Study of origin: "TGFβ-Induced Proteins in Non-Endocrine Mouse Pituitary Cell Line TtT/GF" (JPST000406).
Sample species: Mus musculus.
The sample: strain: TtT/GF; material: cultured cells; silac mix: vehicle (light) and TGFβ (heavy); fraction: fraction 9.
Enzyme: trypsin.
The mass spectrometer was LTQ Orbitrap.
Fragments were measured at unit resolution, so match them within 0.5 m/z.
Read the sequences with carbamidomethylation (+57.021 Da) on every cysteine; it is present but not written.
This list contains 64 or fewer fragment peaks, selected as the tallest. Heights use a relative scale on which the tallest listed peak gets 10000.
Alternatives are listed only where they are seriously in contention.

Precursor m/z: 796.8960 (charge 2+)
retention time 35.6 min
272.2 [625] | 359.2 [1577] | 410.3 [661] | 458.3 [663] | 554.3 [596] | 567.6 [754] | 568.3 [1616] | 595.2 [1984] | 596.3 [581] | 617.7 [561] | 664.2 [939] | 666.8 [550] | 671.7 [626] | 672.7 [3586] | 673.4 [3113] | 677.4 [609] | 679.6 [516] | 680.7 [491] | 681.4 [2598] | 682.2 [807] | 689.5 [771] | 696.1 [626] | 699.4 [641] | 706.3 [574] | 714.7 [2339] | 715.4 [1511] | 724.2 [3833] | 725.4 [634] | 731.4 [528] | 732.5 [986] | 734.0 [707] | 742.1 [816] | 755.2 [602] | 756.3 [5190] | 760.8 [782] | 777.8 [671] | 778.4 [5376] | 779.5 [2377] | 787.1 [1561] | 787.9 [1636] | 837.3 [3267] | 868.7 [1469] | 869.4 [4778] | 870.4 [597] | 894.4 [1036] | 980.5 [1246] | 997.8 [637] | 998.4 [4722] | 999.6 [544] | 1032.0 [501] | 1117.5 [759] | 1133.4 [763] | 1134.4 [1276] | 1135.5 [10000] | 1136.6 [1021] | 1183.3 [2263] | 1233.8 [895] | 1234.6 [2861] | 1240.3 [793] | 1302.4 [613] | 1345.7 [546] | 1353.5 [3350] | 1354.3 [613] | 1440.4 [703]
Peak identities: y4 at 410.3 | y6 at 699.4 | y7 at 756.3 | y8 at 869.4 | y9 at 998.4 | y10 at 1135.5 | y10^2 at 568.3 | y11 at 1234.6 | y11^2 at 617.7 | y13^2 at 731.4 | b3 at 359.2 | b4 at 458.3 | b5 at 595.2 | b6 at 724.2 | b7 at 837.3 | b8 at 894.4 | b10 at 1183.3 | b11 at 1240.3 | b12 at 1353.5 | y10-H2O at 1117.5 | y12-NH3 at 1345.7 | y12-H2O^2 at 672.7 | b6-H2O at 706.3 | precursor-H2O^2 at 787.9 | b5 isotope at 596.3 | b6 isotope at 725.4 | y8 isotope at 870.4 | y9 isotope at 999.6 | y10 isotope at 1136.6 | b12 isotope at 1354.3
Ranking:
- MVQVHELGCEGISK[Label:13C(6)] (prob. 99%)
Calculated mass: 1591.7794 Da | Bond coverage: 10 of 13 | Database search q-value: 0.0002 | From protein: Protein transport protein Sec23A (Sec23a, Q01405) | Precursor neutral mass: 1591.777 Da